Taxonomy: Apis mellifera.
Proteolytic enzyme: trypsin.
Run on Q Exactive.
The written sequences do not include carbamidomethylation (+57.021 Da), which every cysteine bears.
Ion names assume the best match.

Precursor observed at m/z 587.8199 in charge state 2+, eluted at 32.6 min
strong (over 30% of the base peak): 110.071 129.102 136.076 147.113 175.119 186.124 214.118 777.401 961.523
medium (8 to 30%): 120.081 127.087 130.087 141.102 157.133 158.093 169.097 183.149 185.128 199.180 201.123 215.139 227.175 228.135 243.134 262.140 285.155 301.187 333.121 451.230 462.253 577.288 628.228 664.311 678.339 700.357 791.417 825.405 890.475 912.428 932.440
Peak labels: [(129.102, "y1-H2O"), (130.087, "y1-NH3"), (147.113, "y1"), (186.124, "a2"), (214.118, "b2"), (262.140, "y2"), (285.155, "b3"), (462.253, "y4"), (577.288, "y5"), (664.311, "y6"), (777.401, "y7"), (890.475, "y8"), (961.523, "y9")]
Candidate: NVAILSDSIDK
P(correct): 99%
Lower-ranked matches: none
Monoisotopic mass: 1173.6241 Da | Precursor mass error: +1.0 ppm | Explained intensity: 49% | Source protein: Probable serine hydrolase isoform X3 (LOC409335, A0A7M7L671) | Protein positions: 225-235 | Precursor neutral mass: 1173.625 Da | Stretches of unproven order: N1-V2, S8-I9